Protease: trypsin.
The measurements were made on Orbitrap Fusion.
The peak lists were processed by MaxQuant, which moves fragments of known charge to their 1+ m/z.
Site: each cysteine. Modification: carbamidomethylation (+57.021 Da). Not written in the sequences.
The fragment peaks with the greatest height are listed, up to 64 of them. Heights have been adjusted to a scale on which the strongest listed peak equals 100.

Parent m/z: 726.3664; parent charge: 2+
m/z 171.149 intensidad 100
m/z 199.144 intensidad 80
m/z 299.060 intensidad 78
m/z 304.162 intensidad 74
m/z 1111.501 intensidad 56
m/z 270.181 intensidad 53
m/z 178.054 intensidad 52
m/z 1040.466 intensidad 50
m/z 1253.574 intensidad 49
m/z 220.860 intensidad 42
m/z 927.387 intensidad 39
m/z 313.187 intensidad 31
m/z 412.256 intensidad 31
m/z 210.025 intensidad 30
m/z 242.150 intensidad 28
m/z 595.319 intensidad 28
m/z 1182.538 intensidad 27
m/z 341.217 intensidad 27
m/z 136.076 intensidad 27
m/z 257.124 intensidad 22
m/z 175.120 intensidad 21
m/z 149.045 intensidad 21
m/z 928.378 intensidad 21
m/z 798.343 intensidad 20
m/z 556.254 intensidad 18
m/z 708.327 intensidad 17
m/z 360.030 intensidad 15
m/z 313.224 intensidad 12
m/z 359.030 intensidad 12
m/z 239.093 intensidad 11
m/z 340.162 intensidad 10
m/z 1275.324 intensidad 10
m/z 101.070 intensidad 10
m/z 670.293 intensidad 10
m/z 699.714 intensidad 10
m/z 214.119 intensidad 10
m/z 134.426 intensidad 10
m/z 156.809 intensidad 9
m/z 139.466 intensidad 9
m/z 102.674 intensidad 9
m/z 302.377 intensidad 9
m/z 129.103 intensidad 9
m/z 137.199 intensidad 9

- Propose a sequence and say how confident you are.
  VVAAAIEQNHDER (0.99)

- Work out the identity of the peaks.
  175.120 = y1 +R, 304.162 = y2 +E, 556.254 = y4 +HD, 670.293 = y5 +N, 798.343 = y6 +Q, 927.387 = y7 +E, 1040.466 = y8 +I, 1111.501 = y9 +A, 1182.538 = y10 +A, 1253.574 = y11 +A, 199.144 = b2 +VV, 270.181 = b3 +A, 341.217 = b4 +A, 412.256 = b5 +A, 171.149 = a2, 313.224 = a4, 214.119 = internal AAA, 242.150 = internal VAA, 313.187 = internal VAAA, 101.070 = immonium Q